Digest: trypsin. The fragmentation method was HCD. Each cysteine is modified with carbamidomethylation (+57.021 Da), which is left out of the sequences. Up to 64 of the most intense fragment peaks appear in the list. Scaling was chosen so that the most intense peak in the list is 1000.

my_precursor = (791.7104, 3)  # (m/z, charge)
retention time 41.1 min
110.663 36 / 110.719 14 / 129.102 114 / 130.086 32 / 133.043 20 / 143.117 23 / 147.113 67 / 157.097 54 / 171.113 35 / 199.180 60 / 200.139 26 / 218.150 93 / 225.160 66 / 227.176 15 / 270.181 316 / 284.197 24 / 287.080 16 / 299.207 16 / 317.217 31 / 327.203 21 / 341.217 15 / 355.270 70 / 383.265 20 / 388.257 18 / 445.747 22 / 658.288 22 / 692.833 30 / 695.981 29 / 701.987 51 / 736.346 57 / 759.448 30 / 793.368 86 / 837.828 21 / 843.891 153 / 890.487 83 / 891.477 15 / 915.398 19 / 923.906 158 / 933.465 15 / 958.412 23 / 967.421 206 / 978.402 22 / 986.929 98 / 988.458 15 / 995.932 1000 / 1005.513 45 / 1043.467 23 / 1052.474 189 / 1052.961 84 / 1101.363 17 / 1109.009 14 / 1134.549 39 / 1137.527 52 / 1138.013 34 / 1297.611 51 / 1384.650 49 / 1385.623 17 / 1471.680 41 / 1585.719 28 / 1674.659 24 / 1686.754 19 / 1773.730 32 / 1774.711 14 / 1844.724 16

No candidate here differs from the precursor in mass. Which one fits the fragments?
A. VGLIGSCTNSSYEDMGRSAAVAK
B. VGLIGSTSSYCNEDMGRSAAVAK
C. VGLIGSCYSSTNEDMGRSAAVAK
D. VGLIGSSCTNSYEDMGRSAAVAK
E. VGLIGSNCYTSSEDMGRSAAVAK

A, which is VGLIGSCTNSSYEDMGRSAAVAK.

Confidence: 99%
What each peak is:
129.10 a2
130.09 y1-NH3
133.04 imm C(cam)
143.12 int GL-CO
147.11 y1
157.10 b2
171.11 int GL
199.18 int LI-CO
200.14 y2-H2O
218.15 y2
227.18 int LI
270.18 b3
284.20 int GLI
299.21 y3-H2O
317.22 y3
341.22 int GLIG
355.27 a4
383.27 b4
388.26 y4
445.75 y9++
692.83 y13++
701.99 y20+++
736.35 y14++
759.45 y8
793.37 y15++
843.89 y16++
890.49 y9
915.40 y17-NH3++
923.91 y17++
958.41 y18-H2O++
967.42 y18++
986.93 y19-H2O++
995.93 y19++
1005.51 y10
1043.47 y20-H2O++
1052.47 y20++
1109.01 y21++
1134.55 y11
1137.53 y22++
1297.61 y12
1384.65 y13
1471.68 y14
1585.72 y15